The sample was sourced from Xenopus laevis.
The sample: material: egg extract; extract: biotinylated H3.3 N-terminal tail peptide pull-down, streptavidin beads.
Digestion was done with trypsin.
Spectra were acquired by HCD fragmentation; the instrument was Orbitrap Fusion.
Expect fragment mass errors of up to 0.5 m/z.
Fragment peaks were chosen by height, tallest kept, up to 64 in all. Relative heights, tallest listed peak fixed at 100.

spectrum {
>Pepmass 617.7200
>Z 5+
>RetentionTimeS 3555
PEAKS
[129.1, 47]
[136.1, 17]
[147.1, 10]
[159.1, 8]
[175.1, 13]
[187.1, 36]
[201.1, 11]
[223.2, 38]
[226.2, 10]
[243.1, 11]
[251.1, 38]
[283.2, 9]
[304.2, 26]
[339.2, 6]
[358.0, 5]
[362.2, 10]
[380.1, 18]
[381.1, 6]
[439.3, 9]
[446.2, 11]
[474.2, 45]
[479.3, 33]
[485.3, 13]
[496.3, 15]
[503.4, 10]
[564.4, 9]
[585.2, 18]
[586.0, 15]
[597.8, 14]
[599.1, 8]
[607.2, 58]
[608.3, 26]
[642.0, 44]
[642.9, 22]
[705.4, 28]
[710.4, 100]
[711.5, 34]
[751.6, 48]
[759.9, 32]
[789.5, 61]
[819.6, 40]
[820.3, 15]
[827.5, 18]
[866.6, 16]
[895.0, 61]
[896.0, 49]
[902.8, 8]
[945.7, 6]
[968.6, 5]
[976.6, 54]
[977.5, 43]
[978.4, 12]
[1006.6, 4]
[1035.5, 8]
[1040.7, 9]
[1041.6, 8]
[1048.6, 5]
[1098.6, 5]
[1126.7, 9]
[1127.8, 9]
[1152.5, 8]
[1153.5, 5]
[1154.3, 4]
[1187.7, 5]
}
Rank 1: HIEVQILGDKYGNVVHLYERDCSIQR
Assignment confidence: 0.99
Alternative assignments: none close
Modified residues: none
Molecular formula: C135H214N40O41S
Calculated monoisotopic mass: 3083.5611 Da
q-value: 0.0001
Measured neutral mass: 3083.564 Da
Residues the ladder does not order: H1-I2, N13-V14, R20-Q25
Labelled peaks: 136.1 [Imm-Y], 175.1 [y1], 223.2 [a2], 251.1 [b2], 304.2 [b5++], 362.2 [b3-H2O], 380.1 [b3], 381.1 [b3 iso1], 439.3 [y7++], 446.2 [b8++], 479.3 [b4], 485.3 [y4-H2O], 503.4 [y4 or b9++], 585.2 [y9++], 607.2 [b5], 608.3 [b5 iso1], 642.0 [y10++], 710.4 [y11++], 751.6 [y19+++], 759.9 [y12++], 866.6 [y14++], 895.0 [y15++], 902.8 [y23+++], 945.7 [y24+++], 976.6 [y16++], 1006.6 [y8], 1040.7 [y17++], 1126.7 [y19++], 1152.5 [y9-NH3], 1153.5 [y9-NH3 iso1]